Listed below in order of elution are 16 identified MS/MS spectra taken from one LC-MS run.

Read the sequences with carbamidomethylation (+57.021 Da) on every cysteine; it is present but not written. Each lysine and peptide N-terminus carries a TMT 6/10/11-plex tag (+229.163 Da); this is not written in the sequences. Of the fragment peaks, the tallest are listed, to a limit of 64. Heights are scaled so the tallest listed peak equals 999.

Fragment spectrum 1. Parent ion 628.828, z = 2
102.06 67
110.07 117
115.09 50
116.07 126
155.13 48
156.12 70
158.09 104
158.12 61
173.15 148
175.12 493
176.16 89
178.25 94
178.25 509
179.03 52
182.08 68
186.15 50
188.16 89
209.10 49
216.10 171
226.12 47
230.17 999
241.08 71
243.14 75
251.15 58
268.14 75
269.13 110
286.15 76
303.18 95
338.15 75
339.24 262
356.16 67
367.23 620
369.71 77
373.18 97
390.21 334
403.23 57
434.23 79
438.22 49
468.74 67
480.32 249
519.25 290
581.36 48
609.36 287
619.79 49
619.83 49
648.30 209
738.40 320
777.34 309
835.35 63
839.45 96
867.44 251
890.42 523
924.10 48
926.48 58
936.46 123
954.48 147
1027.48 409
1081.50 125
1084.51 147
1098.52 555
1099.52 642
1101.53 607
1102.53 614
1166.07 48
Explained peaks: 102.06 E immonium | 110.07 H immonium | 158.09 y1-NH3 | 175.12 y1 | 216.10 internal SQ | 230.17 tag ion | 243.14 internal LE | 286.15 y2-NH3 | 303.18 y2 | 339.24 a1 | 367.23 b1 | 369.71 b4²⁺ | 373.18 y3-NH3 | 390.21 y3 | 434.23 b5²⁺ | 468.74 b6-H2O²⁺ | 480.32 b2 | 519.25 y4 | 581.36 a3 | 609.36 b3 | 619.83 precursor-H2O²⁺ | 648.30 y5 | 738.40 b4 | 777.34 y6 | 839.45 a5 | 867.44 b5 | 890.42 y7 | 926.48 a6 | 936.46 b6-H2O | 954.48 b6
Top hit: HLEEESQR
Match probability: 99%
Stretches of unproven order: none

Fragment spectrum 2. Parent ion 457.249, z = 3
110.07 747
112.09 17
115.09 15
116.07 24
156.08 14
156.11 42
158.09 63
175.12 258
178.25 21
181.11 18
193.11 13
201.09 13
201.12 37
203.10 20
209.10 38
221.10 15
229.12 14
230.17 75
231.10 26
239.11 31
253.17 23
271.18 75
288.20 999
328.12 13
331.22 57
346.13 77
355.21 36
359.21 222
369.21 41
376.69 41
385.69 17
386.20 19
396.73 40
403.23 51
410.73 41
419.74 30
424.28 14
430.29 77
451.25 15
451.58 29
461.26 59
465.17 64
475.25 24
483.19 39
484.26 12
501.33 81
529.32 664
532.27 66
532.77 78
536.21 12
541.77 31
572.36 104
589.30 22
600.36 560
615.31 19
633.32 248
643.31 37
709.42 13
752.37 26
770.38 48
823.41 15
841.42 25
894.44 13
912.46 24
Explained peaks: 110.07 H immonium | 112.09 R-NH3 immonium | 158.09 y1-NH3 | 175.12 y1 | 181.11 internal AH-CO | 201.12 internal DI-CO | 203.10 internal TE-CO | 209.10 internal AH | 221.10 internal HT-H2O | 229.12 internal DI | 230.17 tag ion | 231.10 internal TE | 239.11 internal HT | 271.18 y2-NH3 | 288.20 y2 | 328.12 internal TED-H2O | 331.22 a1 | 346.13 internal TED | 359.21 b1 | 369.21 b5²⁺ | 376.69 y6-H2O²⁺ | 385.69 y6²⁺ | 386.20 y3-NH3 | 403.23 y3 | 410.73 b6-H2O²⁺ | 419.74 b6²⁺ | 430.29 a2 | 451.25 precursor-H2O³⁺ | 475.25 b7-H2O²⁺ | 483.19 internal HTED | 484.26 b7²⁺ | 501.33 a3 | 529.32 b3 | 532.27 y4 | 532.77 b8-H2O²⁺ | 541.77 b8²⁺ | 572.36 a4 | 600.36 b4 | 615.31 y5-H2O | 633.32 y5 | 752.37 y6-H2O | 770.38 y6 | 823.41 y7-H2O | 841.42 y7 | 894.44 y8-H2O | 912.46 y8
Top hit: EVAAHTEDIR
Match probability: 99%
Stretches of unproven order: none

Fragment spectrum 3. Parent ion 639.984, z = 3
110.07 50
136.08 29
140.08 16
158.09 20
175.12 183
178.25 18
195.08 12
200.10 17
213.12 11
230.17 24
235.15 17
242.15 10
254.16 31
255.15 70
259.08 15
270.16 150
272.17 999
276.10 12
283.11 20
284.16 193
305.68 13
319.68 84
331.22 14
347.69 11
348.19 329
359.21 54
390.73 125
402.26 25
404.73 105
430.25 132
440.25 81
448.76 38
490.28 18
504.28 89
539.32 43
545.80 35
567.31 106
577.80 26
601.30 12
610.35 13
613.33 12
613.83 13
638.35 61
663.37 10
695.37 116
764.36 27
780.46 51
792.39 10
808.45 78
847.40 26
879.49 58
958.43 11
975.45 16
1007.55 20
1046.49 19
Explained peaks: 110.07 H immonium | 136.08 Y immonium | 158.09 y1-NH3 | 175.12 y1 | 200.10 internal AQ | 230.17 tag ion | 242.15 internal AGL | 254.16 y2-H2O | 255.15 y2-NH3 | 272.17 y2 | 276.10 internal QM[+15.9949] | 284.16 b3²⁺ | 319.68 b4²⁺ | 331.22 a1 | 348.19 b5²⁺ | 359.21 b1 | 402.26 a2 | 404.73 b6²⁺ | 430.25 b2 | 440.25 b7²⁺ | 504.28 b8²⁺ | 539.32 a3 | 567.31 b3 | 577.80 b9²⁺ | 601.30 y5 | 610.35 a4 | 638.35 b4 | 695.37 b5 | 764.36 y6 | 780.46 a6 | 808.45 b6 | 847.40 y7-CH4SO | 879.49 b7 | 975.45 y8-CH4SO | 1007.55 b8 | 1046.49 y9-CH4SO
Top hit: EAHAGLAQM[+15.9949]YVDDPR
Match probability: 99%
Stretches of unproven order: V11-D13

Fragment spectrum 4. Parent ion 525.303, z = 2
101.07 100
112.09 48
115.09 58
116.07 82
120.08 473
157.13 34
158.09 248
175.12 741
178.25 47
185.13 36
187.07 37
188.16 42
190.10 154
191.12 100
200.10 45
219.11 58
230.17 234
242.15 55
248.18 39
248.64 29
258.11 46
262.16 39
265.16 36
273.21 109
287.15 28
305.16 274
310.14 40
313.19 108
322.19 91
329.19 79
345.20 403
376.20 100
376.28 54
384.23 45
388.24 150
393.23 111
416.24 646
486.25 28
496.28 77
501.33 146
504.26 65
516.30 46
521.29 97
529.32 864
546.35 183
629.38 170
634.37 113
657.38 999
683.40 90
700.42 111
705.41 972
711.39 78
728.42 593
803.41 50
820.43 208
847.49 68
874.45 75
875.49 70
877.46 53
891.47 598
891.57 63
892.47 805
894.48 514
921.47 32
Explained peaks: 101.07 Q immonium | 112.09 R-NH3 immonium | 120.08 F immonium | 157.13 internal AL-CO | 158.09 y1-NH3 | 175.12 y1 | 185.13 internal AL | 191.12 internal AF-CO | 200.10 internal QA | 219.11 internal AF | 230.17 tag ion | 242.15 internal LQ | 305.16 y2-NH3 | 313.19 internal ALQ | 322.19 y2 | 345.20 b1 | 376.20 y3-NH3 | 384.23 internal ALQA | 388.24 a2 | 393.23 y3 | 416.24 b2 | 501.33 a3 | 504.26 y4-NH3 | 516.30 precursor-H2O²⁺ | 521.29 y4 | 529.32 b3 | 629.38 a4 | 634.37 y5 | 657.38 b4 | 700.42 a5 | 705.41 y6 | 711.39 b5-NH3 | 728.42 b5 | 847.49 a6 | 875.49 b6
Top hit: DALQAFR
Match probability: 99%
Stretches of unproven order: none

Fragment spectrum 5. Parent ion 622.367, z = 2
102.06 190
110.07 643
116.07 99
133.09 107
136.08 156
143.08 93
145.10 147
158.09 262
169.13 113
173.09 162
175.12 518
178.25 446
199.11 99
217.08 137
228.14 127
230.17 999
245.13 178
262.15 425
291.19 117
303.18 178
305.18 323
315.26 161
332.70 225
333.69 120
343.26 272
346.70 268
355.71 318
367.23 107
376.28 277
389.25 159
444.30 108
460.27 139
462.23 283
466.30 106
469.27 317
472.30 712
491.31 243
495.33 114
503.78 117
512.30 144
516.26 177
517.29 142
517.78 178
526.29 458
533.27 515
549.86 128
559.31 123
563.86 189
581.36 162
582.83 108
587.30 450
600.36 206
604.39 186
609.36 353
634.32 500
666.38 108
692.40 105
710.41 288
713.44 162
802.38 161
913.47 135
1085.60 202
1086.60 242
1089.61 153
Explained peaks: 102.06 E immonium | 158.09 y1-NH3 | 175.12 y1 | 230.17 tag ion | 303.18 y3 | 315.26 a1 | 343.26 b1 | 600.36 b4 | 713.44 b5
Top hit: LGAEIVEGAR
Match probability: 90%
Stretches of unproven order: G2-E4, V6-E7, G8-A9
Another precursor seems to contribute: LEHTINNLGTSSENLTAAESR (4+), giving 262.15 y2 | 462.23 y4 | 472.30 b2 | 533.27 y5 | 609.36 b3 | 634.32 y6 | 710.41 b4

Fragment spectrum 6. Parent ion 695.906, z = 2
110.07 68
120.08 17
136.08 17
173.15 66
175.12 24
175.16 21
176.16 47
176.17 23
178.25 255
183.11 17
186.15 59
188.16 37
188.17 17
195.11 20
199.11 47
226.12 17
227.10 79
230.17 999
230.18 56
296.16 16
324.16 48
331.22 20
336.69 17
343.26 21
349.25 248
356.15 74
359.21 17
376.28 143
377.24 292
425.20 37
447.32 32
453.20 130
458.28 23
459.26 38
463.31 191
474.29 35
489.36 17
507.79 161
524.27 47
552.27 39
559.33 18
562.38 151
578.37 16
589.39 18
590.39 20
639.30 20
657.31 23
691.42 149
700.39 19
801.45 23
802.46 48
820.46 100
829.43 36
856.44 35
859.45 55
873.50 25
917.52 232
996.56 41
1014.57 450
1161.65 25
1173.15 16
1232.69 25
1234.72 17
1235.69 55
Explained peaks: 120.08 F immonium | 195.11 internal PP | 199.11 internal PE-CO | 227.10 internal PE | 230.17 tag ion | 324.16 internal PPE | 349.25 a1 | 356.15 internal PEE | 376.28 y1 | 377.24 b1 | 453.20 internal PPEE | 459.26 y6²⁺ | 463.31 y2 | 474.29 b2 | 507.79 y7²⁺ | 552.27 internal PPEEV | 562.38 y3 | 639.30 internal PPEEVS | 691.42 y4 | 700.39 b4 | 802.46 y5-H2O | 820.46 y5 | 829.43 b5 | 917.52 y6 | 996.56 y7-H2O | 1014.57 y7
Top hit: FPPEEVSK
Match probability: 99%
Stretches of unproven order: none

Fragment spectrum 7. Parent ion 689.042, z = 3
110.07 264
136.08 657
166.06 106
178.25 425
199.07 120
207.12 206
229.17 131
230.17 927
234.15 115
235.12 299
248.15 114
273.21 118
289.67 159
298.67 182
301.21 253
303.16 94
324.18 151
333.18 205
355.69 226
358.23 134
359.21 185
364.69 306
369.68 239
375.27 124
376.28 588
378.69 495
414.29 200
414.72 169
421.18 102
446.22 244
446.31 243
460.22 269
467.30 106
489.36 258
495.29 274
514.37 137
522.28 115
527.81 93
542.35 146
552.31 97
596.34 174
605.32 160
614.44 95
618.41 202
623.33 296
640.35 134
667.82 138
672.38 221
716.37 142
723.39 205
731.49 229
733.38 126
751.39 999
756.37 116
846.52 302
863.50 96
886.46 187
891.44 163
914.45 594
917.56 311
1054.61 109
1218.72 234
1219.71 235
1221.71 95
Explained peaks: 110.07 H immonium | 136.08 Y immonium | 230.17 tag ion | 359.21 b1 | 376.28 y1 | 421.18 internal PHAD | 489.36 y2 | 522.28 b2 | 527.81 y7²⁺ | 605.32 b3-H2O | 618.41 y3 | 623.33 b3 | 667.82 b9²⁺ | 723.39 a4 | 731.49 y4 | 733.38 b4-H2O | 751.39 b4 | 846.52 y5 | 886.46 a5 | 914.45 b5 | 917.56 y6 | 1054.61 y7
Top hit: EYTQYPHADLEIK
Match probability: 99%
Stretches of unproven order: none

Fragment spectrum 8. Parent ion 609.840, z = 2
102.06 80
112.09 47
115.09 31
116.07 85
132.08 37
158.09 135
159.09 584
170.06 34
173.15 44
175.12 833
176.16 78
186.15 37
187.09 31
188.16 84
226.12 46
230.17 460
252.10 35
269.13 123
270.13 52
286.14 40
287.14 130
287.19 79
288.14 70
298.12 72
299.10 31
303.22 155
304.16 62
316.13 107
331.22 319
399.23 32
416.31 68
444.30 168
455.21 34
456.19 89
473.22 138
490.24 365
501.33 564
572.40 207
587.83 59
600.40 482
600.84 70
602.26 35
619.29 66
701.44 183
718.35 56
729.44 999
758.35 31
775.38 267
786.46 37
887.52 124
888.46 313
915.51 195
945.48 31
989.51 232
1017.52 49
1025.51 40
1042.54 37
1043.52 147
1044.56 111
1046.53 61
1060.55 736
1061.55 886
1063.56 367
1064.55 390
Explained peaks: 102.06 E immonium | 112.09 R-NH3 immonium | 158.09 y1-NH3 | 159.09 W immonium | 175.12 y1 | 230.17 tag ion | 286.14 internal GVE | 287.14 y2-NH3 | 288.14 internal EW-CO | 298.12 internal EW-H2O | 303.22 a1 | 304.16 y2 | 316.13 internal EW | 331.22 b1 | 399.23 internal LGVE | 416.31 a2 | 444.30 b2 | 473.22 y3-NH3 | 490.24 y3 | 501.33 b3 | 572.40 a4 | 600.40 b4 | 600.84 precursor-H2O²⁺ | 602.26 y4-NH3 | 619.29 y4 | 701.44 a5 | 718.35 y5 | 729.44 b5 | 758.35 y6-NH3 | 775.38 y6 | 887.52 a6 | 888.46 y7 | 915.51 b6 | 1044.56 b7
Top hit: TLGVEWER
Match probability: 99%
Stretches of unproven order: none

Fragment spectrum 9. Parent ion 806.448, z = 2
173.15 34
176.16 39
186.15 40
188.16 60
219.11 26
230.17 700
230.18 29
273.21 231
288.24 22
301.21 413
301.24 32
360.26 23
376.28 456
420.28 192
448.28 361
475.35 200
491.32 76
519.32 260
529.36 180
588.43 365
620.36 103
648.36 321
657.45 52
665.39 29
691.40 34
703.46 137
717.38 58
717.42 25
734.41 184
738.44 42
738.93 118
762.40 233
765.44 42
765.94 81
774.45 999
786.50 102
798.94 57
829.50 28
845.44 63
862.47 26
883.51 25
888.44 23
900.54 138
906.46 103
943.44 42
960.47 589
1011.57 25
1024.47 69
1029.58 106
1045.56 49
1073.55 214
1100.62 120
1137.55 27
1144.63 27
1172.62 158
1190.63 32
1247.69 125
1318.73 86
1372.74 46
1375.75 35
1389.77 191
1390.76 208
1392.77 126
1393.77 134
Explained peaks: 230.17 tag ion | 273.21 a1 | 301.21 b1 | 376.28 y1 | 420.28 a2 | 448.28 b2 | 475.35 y2 | 491.32 a3 | 519.32 b3 | 588.43 y3 | 620.36 a4 | 648.36 b4 | 703.46 y4 | 734.41 a5 | 762.40 b5 | 774.45 precursor-CH4SO²⁺ | 786.50 y5-CH4SO | 845.44 b6-CH4SO | 900.54 y6-CH4SO | 960.47 b7-CH4SO | 1024.47 b7 | 1029.58 y7-CH4SO | 1073.55 b8-CH4SO | 1100.62 y8-CH4SO | 1137.55 b8 | 1172.62 b9-CH4SO | 1247.69 y9-CH4SO
Top hit: AFAENM[+15.9949]DLVK
Match probability: 99%
Stretches of unproven order: none

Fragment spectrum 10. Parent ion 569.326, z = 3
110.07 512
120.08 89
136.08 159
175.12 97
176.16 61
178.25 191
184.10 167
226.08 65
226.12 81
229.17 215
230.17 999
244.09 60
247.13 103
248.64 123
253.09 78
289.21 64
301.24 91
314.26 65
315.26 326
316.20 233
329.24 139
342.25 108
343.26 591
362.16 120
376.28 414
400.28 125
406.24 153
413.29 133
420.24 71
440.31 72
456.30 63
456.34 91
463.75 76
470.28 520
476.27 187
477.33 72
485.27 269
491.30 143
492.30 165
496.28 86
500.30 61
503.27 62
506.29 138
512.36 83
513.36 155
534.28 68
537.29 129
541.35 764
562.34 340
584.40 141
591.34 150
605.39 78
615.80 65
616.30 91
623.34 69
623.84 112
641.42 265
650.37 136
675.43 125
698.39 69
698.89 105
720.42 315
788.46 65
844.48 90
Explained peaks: 230.17 tag ion | 376.28 y1 | 400.28 b2 | 491.30 y2 | 513.36 b3 | 562.34 y3 | 584.40 b4 | 641.42 b5 | 675.43 y4 | 788.46 b6
Top hit: GLIAGM[+15.9949]NEIADK
Match probability: 98%
Stretches of unproven order: G1-L2, N7-E8

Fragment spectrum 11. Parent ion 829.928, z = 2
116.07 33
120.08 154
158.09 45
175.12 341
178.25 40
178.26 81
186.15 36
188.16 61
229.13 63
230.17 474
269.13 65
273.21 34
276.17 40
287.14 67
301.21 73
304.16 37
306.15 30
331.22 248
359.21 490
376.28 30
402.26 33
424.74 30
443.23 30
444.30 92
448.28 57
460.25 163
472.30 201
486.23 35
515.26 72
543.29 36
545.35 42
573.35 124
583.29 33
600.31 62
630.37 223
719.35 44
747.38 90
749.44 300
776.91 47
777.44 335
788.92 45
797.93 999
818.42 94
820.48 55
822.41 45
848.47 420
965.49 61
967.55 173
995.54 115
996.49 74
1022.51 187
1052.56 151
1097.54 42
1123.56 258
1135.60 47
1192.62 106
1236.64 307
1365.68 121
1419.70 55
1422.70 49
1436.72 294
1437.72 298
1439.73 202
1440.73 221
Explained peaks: 120.08 F immonium | 158.09 y1-NH3 | 175.12 y1 | 230.17 tag ion | 287.14 y2-NH3 | 304.16 y2 | 306.15 internal TGF | 331.22 a1 | 359.21 b1 | 443.23 y4-NH3 | 444.30 a2 | 460.25 y4 | 472.30 b2 | 543.29 y5-CH4SO | 545.35 a3 | 573.35 b3 | 600.31 y6-CH4SO | 630.37 b4 | 747.38 y7-CH4SO | 749.44 a5 | 777.44 b5 | 797.93 precursor-CH4SO²⁺ | 818.42 y8-CH4SO | 820.48 a6 | 848.47 b6 | 965.49 y9-CH4SO | 967.55 a7 | 995.54 b7 | 1022.51 y10-CH4SO | 1052.56 b8 | 1123.56 y11-CH4SO | 1135.60 b9-CH4SO | 1192.62 b10-CH4SO | 1236.64 y12-CH4SO
Top hit: ELTGFAFGM[+15.9949]GVER
Match probability: 99%
Stretches of unproven order: G10-V11

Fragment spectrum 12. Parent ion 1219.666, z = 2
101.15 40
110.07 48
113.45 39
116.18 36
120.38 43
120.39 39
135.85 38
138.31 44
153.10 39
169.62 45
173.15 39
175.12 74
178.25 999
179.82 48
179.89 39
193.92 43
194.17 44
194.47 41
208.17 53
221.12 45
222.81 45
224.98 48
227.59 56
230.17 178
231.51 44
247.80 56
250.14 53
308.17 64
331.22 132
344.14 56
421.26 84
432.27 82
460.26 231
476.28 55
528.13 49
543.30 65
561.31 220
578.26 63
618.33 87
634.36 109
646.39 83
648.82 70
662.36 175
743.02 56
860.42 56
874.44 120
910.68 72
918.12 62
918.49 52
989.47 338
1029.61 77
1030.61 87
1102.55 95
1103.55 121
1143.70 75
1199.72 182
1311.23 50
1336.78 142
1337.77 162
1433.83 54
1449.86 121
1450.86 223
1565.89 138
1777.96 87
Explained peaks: 110.07 H immonium | 175.12 y1 | 230.17 tag ion | 308.17 internal IHG | 331.22 b1 | 421.26 internal IHGI | 432.27 a2 | 460.26 b2 | 476.28 y4 | 543.30 b3-H2O | 561.31 b3 | 578.26 internal PDDIH | 634.36 a4 | 646.39 y6 | 648.82 b10²⁺ | 662.36 b4 | 874.44 b6 | 989.47 b7 | 1029.61 y10 | 1030.61 y10 13C | 1102.55 b8 | 1103.55 b8 13C | 1199.72 y12 | 1336.78 y13 | 1337.77 y13 13C | 1449.86 y14
Top hit: TETTPDDIHGILAAQGILTSR
Match probability: 99%
Stretches of unproven order: P5-D6, L12-Q15, G16-I17, L18-S20

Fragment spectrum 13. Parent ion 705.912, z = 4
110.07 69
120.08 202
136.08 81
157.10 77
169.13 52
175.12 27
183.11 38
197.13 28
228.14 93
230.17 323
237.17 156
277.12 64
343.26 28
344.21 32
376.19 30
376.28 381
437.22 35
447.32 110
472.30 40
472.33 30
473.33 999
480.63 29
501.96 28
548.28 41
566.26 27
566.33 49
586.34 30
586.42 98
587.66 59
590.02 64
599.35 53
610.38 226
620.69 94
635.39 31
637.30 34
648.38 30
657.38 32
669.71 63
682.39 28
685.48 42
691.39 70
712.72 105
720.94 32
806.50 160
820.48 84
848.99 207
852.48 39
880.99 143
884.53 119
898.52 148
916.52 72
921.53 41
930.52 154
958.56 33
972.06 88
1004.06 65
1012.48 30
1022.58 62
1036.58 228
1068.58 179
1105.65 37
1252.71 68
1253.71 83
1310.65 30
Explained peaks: 120.08 F immonium | 157.10 internal GV | 230.17 tag ion | 237.17 y2²⁺ | 277.12 internal FE | 343.26 b1 | 376.19 internal VFE | 376.28 y1 | 472.30 y6-H2O²⁺ | 473.33 y2 | 501.96 b8³⁺ | 586.42 y3 | 587.66 b11³⁺ | 620.69 b12³⁺ | 669.71 b13³⁺ | 685.48 y4 | 712.72 b14³⁺ | 852.48 b10²⁺ | 880.99 b11²⁺ | 930.52 b12²⁺ | 1004.06 b13²⁺ | 1068.58 b14²⁺
Top hit: LRELEKM[+15.9949]EAEGVFEVLPK
Match probability: 99%
Stretches of unproven order: R2-E8, A9-E10

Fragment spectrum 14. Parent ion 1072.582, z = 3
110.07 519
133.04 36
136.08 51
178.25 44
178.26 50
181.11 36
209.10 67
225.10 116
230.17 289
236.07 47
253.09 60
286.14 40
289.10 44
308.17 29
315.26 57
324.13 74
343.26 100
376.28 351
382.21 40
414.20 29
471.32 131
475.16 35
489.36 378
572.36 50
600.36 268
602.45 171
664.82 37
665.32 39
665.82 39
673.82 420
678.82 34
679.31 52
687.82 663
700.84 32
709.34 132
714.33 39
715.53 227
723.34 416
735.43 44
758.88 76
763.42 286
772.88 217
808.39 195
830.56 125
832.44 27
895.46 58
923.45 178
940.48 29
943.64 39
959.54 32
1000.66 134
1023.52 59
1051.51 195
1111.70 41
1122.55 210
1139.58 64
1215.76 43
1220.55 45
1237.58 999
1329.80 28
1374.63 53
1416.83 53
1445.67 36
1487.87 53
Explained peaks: 110.07 H immonium | 133.04 C(cam) immonium | 136.08 Y immonium | 181.11 internal HA-CO | 209.10 internal HA | 225.10 internal DH-CO | 230.17 tag ion | 253.09 internal DH | 286.14 internal GLD | 289.10 internal CQ | 308.17 internal HAV | 315.26 a1 | 324.13 internal ADH | 343.26 b1 | 376.28 y1 | 414.20 internal QGLD | 471.32 b2 | 475.16 internal CQAD | 489.36 y2 | 572.36 a3 | 600.36 b3 | 602.45 y3 | 678.82 b9-H2O²⁺ | 679.31 b9-NH3²⁺ | 687.82 b9²⁺ | 714.33 b10-H2O²⁺ | 715.53 y4 | 723.34 b10²⁺ | 735.43 y12-H2O²⁺ | 763.42 b4 | 772.88 b11²⁺ | 808.39 b12²⁺ | 830.56 y5 | 895.46 a5 | 923.45 b5 | 943.64 y6 | 1000.66 y7 | 1023.52 a6 | 1051.51 b6 | 1111.70 y8-NH3 | 1122.55 b7 | 1215.76 y9 | 1220.55 b8-NH3 | 1237.58 b8 | 1329.80 y10 | 1374.63 b9 | 1416.83 y11 | 1445.67 b10 | 1487.87 y12
Top hit: LQEYCQADHAVALASNSQGLDLILK
Match probability: 99%
Stretches of unproven order: S17-Q18

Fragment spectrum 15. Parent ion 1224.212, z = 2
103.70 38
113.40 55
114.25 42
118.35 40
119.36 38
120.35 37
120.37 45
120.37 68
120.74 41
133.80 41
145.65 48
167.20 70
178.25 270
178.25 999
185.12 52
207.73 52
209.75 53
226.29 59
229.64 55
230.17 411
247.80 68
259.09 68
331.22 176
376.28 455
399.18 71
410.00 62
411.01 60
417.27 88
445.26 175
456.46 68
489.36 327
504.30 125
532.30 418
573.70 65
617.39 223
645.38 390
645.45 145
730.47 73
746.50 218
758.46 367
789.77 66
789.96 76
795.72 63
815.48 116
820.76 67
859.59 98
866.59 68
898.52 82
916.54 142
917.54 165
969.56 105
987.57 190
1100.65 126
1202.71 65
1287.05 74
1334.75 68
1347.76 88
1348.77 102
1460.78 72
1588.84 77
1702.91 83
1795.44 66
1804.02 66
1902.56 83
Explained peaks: 230.17 tag ion | 259.09 internal EE | 331.22 b1 | 376.28 y1 | 417.27 a2 | 445.26 b2 | 489.36 y2 | 504.30 a3 | 532.30 b3 | 617.39 a4 | 645.38 b4 | 645.45 y4 | 730.47 a5 | 746.50 y5 | 758.46 b5 | 815.48 b6 | 859.59 y6 | 898.52 b7-H2O | 916.54 b7 | 917.54 b7 13C | 969.56 b8-H2O | 987.57 b8 | 1100.65 b9 | 1347.76 y10 | 1348.77 y10 13C | 1588.84 b13
Top hit: TNSLLGTALTEEEITGVLK
Match probability: 99%
Stretches of unproven order: T10-E13, G16-V17

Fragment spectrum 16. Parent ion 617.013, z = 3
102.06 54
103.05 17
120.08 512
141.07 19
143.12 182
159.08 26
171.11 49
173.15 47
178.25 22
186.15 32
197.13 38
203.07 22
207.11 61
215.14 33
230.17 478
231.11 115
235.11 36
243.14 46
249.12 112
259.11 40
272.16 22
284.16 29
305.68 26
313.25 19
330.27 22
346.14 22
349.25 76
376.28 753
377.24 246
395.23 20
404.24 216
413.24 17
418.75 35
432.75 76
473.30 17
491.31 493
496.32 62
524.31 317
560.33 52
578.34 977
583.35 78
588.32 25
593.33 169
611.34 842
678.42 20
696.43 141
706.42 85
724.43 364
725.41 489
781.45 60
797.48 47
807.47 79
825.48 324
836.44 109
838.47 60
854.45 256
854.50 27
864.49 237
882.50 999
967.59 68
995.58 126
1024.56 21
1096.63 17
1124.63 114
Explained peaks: 102.06 E immonium | 120.08 F immonium | 141.07 internal TG-H2O | 143.12 internal GI-CO | 159.08 internal TG | 171.11 internal GI | 197.13 internal LT-H2O | 203.07 internal SD | 207.11 internal FS-CO | 215.14 internal LT | 230.17 tag ion | 235.11 internal FS | 243.14 internal IE | 272.16 internal LTG | 349.25 a1 | 376.28 y1 | 377.24 b1 | 473.30 y2-H2O | 491.31 y2 | 496.32 a2 | 524.31 b2 | 560.33 y3-H2O | 578.34 y3 | 583.35 a3 | 593.33 b3-H2O | 611.34 b3 | 696.43 a4 | 706.42 b4-H2O | 724.43 b4 | 725.41 y4 | 797.48 a5 | 807.47 b5-H2O | 825.48 b5 | 836.44 y5-H2O | 854.45 y5 | 854.50 a6 | 864.49 b6-H2O | 882.50 b6 | 967.59 a7 | 995.58 b7 | 1024.56 y7 | 1096.63 a8 | 1124.63 b8
Top hit: FFSLTGIEFSDK
Match probability: 99%
Stretches of unproven order: none

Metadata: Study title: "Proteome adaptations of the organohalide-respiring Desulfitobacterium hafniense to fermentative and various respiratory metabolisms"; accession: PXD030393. The sample comes from Desulfitobacterium hafniense DCB-2. Experimental condition: strain: DCB-2; material: cells; extract: OFF-Gel peptide fraction; fraction: 02. Enzymatic digestion was performed using trypsin. Run on Orbitrap Fusion Lumos, fragmented with HCD.